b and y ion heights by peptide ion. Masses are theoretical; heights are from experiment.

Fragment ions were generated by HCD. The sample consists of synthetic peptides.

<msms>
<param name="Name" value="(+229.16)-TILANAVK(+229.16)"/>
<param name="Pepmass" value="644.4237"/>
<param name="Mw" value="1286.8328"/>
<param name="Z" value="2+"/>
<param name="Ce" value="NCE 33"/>
<mz_values>331.218 376.276 444.302 475.344 546.381 557.386 628.423 660.424 731.461 742.466 813.503 844.545 912.572 957.629</mz_values>
<intensity_values>86 100 89 43 35 83 57 65 83 37 43 60 33 30</intensity_values>
<label>"b1" "y1" "b2" "y2" "y3" "b3" "b4" "y4" "y5" "b5" "b6" "y6" "b7" "y7"</label>
</msms>

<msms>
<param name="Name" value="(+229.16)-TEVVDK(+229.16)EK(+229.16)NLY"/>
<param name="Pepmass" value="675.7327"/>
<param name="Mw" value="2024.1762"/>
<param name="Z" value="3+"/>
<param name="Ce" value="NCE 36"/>
<mz_values>182.081 331.218 460.260 559.329 565.845 626.887 630.366 658.397 684.400 733.935 766.466 773.424 783.469 847.990 895.509 1367.793</mz_values>
<intensity_values>14 19 46 28 8 100 25 22 12 18 31 94 24 24 19 8</intensity_values>
<label>"y1" "b1" "b2" "b3" "b6^2" "y6^2" "b7^2" "b4" "y7^2" "y8^2" "y4" "b5" "y9^2" "y10^2" "y5" "y7"</label>
</msms>

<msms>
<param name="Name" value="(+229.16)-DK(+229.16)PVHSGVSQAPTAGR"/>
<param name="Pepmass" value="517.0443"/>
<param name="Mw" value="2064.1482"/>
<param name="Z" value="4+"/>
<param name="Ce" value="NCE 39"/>
<mz_values>175.119 251.143 303.178 345.197 345.883 351.731 374.894 393.901 400.258 404.225 426.924 449.792 455.935 498.621 501.278 518.321 561.837 572.315 590.348 639.882 700.374 747.427 787.406</mz_values>
<intensity_values>12 27 10 8 13 8 23 30 4 22 17 68 16 9 100 32 10 28 36 15 8 7 22</intensity_values>
<label>"y1" "y5^2" "y3" "b1" "b5^3" "b2^2" "b6^3" "b7^3" "b3^2" "y4" "b8^3" "b4^2" "b9^3" "b10^3" "y5" "b5^2" "b6^2" "y6" "b7^2" "b8^2" "y7" "b10^2" "y8"</label>
</msms>

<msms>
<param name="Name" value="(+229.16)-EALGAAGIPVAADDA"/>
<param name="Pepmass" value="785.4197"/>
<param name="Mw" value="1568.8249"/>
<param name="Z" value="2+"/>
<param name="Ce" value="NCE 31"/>
<mz_values>205.082 320.109 391.146 430.250 462.183 658.304 671.393 742.430 799.451 912.535 1009.588 1108.656 1179.693</mz_values>
<intensity_values>8 7 4 5 12 44 11 17 91 100 1 9 2</intensity_values>
<label>"y2" "y3" "y4" "b2" "y5" "y7" "b5" "b6" "b7" "b8" "b9" "b10" "b11"</label>
</msms>

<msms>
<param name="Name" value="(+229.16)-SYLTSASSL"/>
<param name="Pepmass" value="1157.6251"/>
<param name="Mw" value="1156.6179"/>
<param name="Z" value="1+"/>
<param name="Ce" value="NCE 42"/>
<mz_values>219.134 317.202 480.266 593.350 694.397 781.429 852.466</mz_values>
<intensity_values>2 100 79 33 16 8 2</intensity_values>
<label>"y2" "b1" "b2" "b3" "b4" "b5" "b6"</label>
</msms>

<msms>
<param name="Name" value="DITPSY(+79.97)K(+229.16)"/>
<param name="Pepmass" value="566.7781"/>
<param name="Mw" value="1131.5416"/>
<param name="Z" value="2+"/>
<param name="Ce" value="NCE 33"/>
<mz_values>229.118 330.166 376.276 402.199 452.723 619.305 706.337 803.390 904.438</mz_values>
<intensity_values>11 4 7 100 22 5 9 23 2</intensity_values>
<label>"b2" "b3" "y1" "y4^2" "y5^2" "y2" "y3" "y4" "y5"</label>
</msms>

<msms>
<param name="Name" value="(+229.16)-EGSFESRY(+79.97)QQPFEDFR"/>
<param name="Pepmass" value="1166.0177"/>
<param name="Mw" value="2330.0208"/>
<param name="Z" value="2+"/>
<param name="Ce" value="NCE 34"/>
<mz_values>175.119 322.187 359.213 416.234 437.214 503.266 566.257 650.335 761.332 776.833 779.377 810.378 866.409 938.437 947.914 958.404 986.915 1005.428 1022.510 1066.495 1078.962</mz_values>
<intensity_values>11 100 6 2 7 3 2 3 3 2 9 12 1 3 2 1 6 3 1 2 2</intensity_values>
<label>"y1" "y2" "b1" "b2" "y3" "b3" "y4" "b4" "b10^2" "y11^2" "b5" "y6" "b6" "y7" "b13^2" "y14^2" "y15^2" "b14^2" "b7" "y8" "b15^2"</label>
</msms>

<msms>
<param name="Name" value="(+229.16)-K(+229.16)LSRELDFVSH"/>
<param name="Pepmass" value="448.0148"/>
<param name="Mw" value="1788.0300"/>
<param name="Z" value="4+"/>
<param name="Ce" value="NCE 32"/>
<mz_values>156.077 243.109 315.220 342.177 350.760 358.234 434.271 483.294 489.246 516.317 545.327 604.273 650.903 724.437 773.971</mz_values>
<intensity_values>80 18 2 2 2 4 100 42 6 47 87 3 22 18 6</intensity_values>
<label>"y1" "y2" "b4^3" "y3" "b2^2" "b5^3" "b7^3" "b8^3" "y4" "b9^3" "b10^3" "y5" "b7^2" "b8^2" "b9^2"</label>
</msms>